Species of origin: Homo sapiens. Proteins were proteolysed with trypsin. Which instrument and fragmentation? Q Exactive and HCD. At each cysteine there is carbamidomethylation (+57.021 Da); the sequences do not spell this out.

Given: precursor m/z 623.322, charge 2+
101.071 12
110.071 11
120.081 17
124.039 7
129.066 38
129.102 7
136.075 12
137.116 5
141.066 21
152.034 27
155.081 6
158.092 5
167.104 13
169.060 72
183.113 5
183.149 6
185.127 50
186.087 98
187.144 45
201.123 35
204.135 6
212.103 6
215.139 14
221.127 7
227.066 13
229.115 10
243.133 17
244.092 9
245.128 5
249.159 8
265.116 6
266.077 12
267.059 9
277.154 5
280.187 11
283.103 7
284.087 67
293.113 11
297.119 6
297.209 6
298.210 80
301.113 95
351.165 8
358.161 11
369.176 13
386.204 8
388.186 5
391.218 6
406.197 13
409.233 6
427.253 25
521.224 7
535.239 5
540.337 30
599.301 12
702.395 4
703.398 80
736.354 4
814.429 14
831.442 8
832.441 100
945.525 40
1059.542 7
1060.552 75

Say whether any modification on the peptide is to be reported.
Yes, it has a heavy SILAC label on R10.

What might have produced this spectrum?
GQDIEYIEIR[+10.0083] (confident)

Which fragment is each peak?
ion	m/z
y6+	832.441
b2+	186.087
b3+	301.113
y2+	298.210
y5+	703.398
y8+	1060.552
b2-NH3+	169.060
b3-NH3+	284.087
y1+	185.127
y7+	945.525
y4+	540.337
y3+	427.253
IE internal	243.133
IE-CO internal	215.139
y6-H2O+	814.429
IEY internal	406.197
imm. Y	136.075
imm. Q	101.071
DIE internal	358.161
EY internal	293.113
QD internal	244.092
YI-CO internal	249.159
b3-H2O+	283.103
DIEY internal	521.224
EY-CO internal	265.116
a2+	158.092
YI internal	277.154
EYIE internal	535.239
IEY-H2O internal	388.186

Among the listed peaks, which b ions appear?
b2 and b3.

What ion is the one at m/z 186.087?
The ion b2+ accounts for m/z 186.087: the first 2 residues (GQ), charge 1+.